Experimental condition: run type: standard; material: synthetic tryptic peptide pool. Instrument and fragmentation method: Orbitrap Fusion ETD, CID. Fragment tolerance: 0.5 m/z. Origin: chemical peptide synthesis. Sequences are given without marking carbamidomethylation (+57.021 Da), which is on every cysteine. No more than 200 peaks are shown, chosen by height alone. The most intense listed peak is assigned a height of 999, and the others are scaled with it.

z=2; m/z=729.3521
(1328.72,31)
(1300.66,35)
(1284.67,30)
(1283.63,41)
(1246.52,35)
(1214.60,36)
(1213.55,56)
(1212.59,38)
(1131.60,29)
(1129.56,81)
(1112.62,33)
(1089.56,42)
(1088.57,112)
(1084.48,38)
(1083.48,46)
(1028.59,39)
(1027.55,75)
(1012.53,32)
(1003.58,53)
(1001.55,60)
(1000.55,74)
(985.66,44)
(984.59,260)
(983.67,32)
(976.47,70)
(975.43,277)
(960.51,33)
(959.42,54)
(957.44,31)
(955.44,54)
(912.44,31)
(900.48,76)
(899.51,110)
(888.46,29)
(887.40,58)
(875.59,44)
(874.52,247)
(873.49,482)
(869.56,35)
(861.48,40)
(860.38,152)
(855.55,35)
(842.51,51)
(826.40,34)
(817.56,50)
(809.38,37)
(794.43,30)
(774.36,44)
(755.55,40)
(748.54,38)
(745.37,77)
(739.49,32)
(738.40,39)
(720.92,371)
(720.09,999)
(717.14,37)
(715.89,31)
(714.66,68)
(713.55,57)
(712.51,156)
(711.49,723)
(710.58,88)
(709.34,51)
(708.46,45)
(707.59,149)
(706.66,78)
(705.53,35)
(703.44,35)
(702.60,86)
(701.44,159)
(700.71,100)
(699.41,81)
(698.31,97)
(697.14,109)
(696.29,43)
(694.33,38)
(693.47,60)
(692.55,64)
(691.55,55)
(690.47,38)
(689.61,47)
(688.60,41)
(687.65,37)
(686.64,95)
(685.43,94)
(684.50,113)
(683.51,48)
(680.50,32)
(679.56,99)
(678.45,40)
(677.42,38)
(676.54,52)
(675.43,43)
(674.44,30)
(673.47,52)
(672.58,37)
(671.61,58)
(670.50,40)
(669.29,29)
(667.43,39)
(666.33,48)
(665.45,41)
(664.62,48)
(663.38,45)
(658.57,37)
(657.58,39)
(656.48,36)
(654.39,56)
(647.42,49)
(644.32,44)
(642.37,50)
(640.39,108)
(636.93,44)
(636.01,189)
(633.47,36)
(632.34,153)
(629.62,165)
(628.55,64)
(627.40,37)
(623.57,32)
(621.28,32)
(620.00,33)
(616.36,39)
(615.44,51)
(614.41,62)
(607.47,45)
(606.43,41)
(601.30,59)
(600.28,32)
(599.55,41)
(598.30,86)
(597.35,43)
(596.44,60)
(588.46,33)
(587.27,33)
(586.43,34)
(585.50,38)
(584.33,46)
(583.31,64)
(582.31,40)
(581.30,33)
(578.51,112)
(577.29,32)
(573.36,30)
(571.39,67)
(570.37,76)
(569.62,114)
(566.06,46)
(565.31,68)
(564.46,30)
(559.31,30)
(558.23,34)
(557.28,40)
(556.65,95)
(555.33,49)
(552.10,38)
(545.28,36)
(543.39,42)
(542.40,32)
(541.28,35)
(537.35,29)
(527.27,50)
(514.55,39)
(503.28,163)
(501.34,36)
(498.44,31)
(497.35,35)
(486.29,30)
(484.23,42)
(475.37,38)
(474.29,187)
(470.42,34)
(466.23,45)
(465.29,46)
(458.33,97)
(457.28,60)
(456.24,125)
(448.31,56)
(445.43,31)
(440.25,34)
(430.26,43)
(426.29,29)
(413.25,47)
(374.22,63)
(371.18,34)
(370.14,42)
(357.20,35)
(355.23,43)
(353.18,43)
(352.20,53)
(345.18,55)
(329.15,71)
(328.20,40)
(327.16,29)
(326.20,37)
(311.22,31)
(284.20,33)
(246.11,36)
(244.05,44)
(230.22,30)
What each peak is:
ion	m/z
y2+	246.11
b4-H2O+	352.20
b4+	370.14
y3+	374.22
b5-H2O+	465.29
y4+	503.28
b6-NH3+	581.30
b6+	598.30
y5+	632.34
y5+ isotope	633.47
b7-NH3+	696.29
prec-H2O++	720.09
y6+	745.37
b8-NH3+	809.38
b8+	826.40
y7+	860.38
y7+ isotope	861.48
b9+	955.44
y8-H2O+	957.44
y8+	975.43
y8+ isotope	976.47
y9+	1088.57
y9+ isotope	1089.56
b11+	1212.59
b12+	1283.63
b12+ isotope	1284.67
Plausible peptides:
* [+26.0157]-QGGTLDDLEEQAR: high, 85%
Modifications: an acetaldehyde adduct on the N-terminus; Calculated mass: 1456.6794 Da; Matched intensity: 20%; Measured neutral mass: 1456.690 Da